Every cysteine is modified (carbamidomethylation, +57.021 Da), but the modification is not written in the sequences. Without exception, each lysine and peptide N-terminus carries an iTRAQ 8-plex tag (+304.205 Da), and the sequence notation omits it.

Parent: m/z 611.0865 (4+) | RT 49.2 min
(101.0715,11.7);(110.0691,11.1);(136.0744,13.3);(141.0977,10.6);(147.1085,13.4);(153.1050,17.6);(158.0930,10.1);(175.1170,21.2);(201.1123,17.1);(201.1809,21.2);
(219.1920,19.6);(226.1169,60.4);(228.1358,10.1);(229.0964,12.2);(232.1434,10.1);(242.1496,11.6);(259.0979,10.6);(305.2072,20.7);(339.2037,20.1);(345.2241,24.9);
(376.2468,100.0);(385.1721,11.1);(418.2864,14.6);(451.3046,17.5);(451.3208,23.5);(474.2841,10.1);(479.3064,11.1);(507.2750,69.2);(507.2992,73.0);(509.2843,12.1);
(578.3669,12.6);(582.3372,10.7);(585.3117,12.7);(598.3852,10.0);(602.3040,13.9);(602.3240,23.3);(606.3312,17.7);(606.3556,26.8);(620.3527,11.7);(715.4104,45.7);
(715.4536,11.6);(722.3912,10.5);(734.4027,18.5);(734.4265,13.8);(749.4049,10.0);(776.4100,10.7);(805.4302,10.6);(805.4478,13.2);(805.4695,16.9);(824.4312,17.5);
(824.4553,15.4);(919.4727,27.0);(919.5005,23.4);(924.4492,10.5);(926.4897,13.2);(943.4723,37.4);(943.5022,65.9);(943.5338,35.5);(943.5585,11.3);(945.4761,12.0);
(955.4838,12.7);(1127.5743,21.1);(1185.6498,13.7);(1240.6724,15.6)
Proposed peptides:
1. AMVQANPQILQPMLQELGR (99%)
Formula: C99[13C]7H181N30[15N]O30S2
Precursor error: -2.8 ppm
Matched intensity: 41%
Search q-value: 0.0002
Species: Arachis hypogaea
Residues whose order the peaks leave open: P7-Q11, P12-M13, Q15-E16
Peak assignments:
| m/z | ion |
|---|---|
| 101.07 | immonium Q |
| 158.09 | y1-NH3 |
| 175.12 | y1 |
| 232.14 | y2 |
| 339.20 | int PQI |
| 345.22 | y3 |
| 376.25 | b1 |
| 507.30 | b2 |
| 578.37 | a3 |
| 602.32 | y5 |
| 606.36 | b3 |
| 715.41 | y6 |
| 734.43 | b4 |
| 805.45 | b5 |
| 919.50 | b6 |
| 926.49 | y8-NH3 |
| 943.50 | y8 |
| 1127.57 | b8-NH3 |
| 1240.67 | b9-NH3 |

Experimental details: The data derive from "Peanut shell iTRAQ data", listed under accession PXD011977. Taxonomy: Arachis hypogaea. Enzyme: trypsin. The mass spectrometer was TripleTOF 5600.